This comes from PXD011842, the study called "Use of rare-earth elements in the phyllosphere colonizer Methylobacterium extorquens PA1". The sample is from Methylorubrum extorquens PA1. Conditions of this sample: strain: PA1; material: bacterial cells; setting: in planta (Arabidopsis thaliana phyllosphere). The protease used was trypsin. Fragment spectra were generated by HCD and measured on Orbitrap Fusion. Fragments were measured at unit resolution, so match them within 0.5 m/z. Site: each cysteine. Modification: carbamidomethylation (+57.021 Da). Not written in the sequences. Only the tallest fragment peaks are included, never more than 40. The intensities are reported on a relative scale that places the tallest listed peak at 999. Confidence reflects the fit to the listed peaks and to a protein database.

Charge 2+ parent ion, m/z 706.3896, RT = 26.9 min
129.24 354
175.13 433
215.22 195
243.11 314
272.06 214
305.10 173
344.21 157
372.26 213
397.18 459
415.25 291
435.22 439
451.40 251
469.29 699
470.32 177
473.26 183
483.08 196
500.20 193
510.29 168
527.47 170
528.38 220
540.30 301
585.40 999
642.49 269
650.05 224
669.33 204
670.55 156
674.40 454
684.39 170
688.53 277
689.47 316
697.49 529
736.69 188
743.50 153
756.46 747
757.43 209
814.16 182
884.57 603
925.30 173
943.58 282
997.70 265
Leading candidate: LETALKSEAPPGAK (confidence 90%)
Precursor error: -5.1 ppm
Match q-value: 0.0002
From protein: Alpha-2-macroglobulin family protein (KEC54_08140, A0AAX3WL24)
Residues: 58-71
Protein's organism: Methylorubrum extorquens
Measured neutral mass: 1410.765 Da
Matched peaks: a2 at 215.22, b2 at 243.11, b3 at 344.21, y4 at 372.26, b4-H2O at 397.18, b4 at 415.25, y5 at 469.29, y5 isotope at 470.32, b5-H2O at 510.29, b5 at 528.38, y6 at 540.30, y12++ at 585.40, y13++ at 650.05, y7 at 669.33, prec-H2O++ at 697.49, b7 at 743.50, y8 at 756.46, y8 isotope at 757.43, y9 at 884.57, b9 at 943.58, y10 at 997.70